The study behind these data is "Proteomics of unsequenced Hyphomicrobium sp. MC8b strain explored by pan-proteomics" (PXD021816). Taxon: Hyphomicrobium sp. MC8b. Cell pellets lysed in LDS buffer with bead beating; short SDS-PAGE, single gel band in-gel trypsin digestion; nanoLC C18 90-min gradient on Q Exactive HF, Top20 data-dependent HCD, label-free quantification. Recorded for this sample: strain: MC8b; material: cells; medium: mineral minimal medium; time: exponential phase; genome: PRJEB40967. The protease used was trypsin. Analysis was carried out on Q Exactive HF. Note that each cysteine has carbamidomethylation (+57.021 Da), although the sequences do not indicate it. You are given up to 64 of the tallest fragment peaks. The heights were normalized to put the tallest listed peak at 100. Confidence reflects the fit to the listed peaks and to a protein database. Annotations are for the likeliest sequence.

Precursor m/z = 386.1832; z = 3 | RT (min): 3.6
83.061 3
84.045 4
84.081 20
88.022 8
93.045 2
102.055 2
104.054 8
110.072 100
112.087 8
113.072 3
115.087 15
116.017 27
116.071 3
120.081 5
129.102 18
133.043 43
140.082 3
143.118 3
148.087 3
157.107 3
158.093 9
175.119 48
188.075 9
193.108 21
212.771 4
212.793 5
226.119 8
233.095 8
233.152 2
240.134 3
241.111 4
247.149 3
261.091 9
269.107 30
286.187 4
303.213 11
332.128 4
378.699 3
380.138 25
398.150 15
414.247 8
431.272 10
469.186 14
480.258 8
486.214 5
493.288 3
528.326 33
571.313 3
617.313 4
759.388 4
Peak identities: 110.072 H immonium | 175.119 y(1) | 133.043 C(cam) immonium | 528.326 y(4) | 269.107 b(2) | 380.138 b(3)-H2O | 84.081 K-NH3 immonium | 398.150 b(3) | 469.186 b(4) | 303.213 y(2) | 431.272 y(3) | 261.091 int. ME | 158.093 y(1)-NH3 | 112.087 R-NH3 immonium | 414.247 y(3)-NH3 | 226.119 int. PQ | 233.095 int. ME-CO | 104.054 M immonium | 84.045 E-H2O immonium | 332.128 int. MEA | 241.111 a(2) | 286.187 y(2)-NH3 | 759.388 y(6) | 157.107 y(1)-H2O | 102.055 E immonium
Call: HMEACPQKR (secure)
Monoisotopic mass: 1155.5277 Da; Bond coverage: 7 of 8; Stretches of unproven order: H1-M2